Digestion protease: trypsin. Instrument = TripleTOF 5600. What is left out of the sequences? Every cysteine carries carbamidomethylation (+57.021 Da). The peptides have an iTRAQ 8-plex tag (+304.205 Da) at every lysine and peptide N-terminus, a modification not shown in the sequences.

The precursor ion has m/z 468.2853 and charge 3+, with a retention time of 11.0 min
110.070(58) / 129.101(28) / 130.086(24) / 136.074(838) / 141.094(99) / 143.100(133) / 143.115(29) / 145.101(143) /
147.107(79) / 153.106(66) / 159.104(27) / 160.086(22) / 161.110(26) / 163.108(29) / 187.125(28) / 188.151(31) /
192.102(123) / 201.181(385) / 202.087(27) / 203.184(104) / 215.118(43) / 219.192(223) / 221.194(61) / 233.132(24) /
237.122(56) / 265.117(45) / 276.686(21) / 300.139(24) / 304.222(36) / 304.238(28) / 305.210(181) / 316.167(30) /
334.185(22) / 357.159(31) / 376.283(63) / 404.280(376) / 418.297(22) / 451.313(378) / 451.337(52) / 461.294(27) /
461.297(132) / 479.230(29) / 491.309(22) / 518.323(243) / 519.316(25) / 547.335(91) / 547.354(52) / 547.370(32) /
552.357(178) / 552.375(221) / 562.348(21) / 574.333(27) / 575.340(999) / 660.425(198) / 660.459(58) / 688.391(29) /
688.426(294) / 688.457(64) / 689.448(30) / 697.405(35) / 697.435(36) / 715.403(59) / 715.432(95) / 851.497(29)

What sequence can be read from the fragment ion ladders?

Precursor (3+) at m/z 468.2853: neutral mass 1401.834 Da.

The y ions, taken from the C-terminus, build up from water plus a proton (19.018):
y1 451.313: +432.295 = K(+304.21)
y2 552.357: +101.044 = T
y3 715.432: +163.075 = Y
Between the last y ion and the whole peptide (MH+): 687.41 = a gap of unknown composition

The b-ion series, read from the N-terminus, with a start of 1.007 (one proton):
b1 404.280: +403.273 = V with the terminal +304.21
b2 461.297: +57.017 = G
b3 518.323: +57.026 = G
b4 575.340: +57.017 = G
b5 688.426: +113.086 = L/I
b6 851.497: +163.071 = Y
Between the last b ion and the whole peptide (MH+ - H2O): 533.33 = maybe K(+304.21) + T; order not shown

The peptide in the match is VGGGIYTK, at 1401.844 Da by calculation. The masses do not tell L from I, so that choice is not read from the ladders.

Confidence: confident
Peak annotations: y1 (451.313), y2 (552.357), y2++ (276.686), y3 (715.432), b1 (404.280), b2 (461.297), b3 (518.323), b4 (575.340), b5 (688.426), b6 (851.497), y3-H2O (697.405), a1 (376.283), internal YT-CO (237.122), internal YT (265.117), imm. Y (136.074), cleaved tag (305.210)